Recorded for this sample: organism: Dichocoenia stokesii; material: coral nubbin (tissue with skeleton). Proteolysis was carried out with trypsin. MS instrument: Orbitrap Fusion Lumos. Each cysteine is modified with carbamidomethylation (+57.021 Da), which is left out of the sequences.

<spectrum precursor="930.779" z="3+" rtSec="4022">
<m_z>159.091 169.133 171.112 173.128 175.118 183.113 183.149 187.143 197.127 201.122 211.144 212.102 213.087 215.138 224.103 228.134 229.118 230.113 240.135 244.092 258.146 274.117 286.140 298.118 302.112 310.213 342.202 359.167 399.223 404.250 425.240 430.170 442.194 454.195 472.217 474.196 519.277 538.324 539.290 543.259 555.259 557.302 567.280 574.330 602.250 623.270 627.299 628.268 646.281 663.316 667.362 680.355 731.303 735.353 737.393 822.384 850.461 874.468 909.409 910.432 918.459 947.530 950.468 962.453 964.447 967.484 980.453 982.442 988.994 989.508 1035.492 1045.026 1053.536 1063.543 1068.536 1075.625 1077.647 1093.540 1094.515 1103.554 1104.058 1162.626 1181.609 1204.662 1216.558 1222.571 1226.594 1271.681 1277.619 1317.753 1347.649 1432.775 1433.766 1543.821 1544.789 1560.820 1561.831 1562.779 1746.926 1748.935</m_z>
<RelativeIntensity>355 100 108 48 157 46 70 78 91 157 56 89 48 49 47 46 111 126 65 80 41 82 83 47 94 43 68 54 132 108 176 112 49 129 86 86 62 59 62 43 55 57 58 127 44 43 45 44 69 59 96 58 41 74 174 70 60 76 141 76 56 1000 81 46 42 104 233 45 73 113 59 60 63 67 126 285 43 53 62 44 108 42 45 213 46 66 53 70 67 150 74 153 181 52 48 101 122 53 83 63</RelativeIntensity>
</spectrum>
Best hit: PVLDIEWNPFNDQEIASSSEDGSIK
Probability correct: 99%
Mods: none
Monoisotopic mass: 2789.3032 Da
Explained intensity: 25%
Bonds covered: 14 of 24
Interpreted peaks: 159.091 [W immonium] | 169.133 [a2] | 197.127 [b2] | 240.135 [int(GSI-18)] | 258.146 [int(GSI)] | 310.213 [b3] | 342.202 [int(LDI)] | 404.250 [y4] | 425.240 [b4] | 430.170 [int(EWN)] | 474.196 [int(PFND)] | 519.277 [y5] | 538.324 [b5] | 543.259 [int(IEWN)] | 667.362 [b6] | 731.303 [int(PFNDQE)] | 735.353 [y7] | 822.384 [y8] | 909.409 [y9] | 950.468 [b8-17] | 967.484 [b8] | 980.453 [y10] | 1093.540 [y11] | 1222.571 [y12]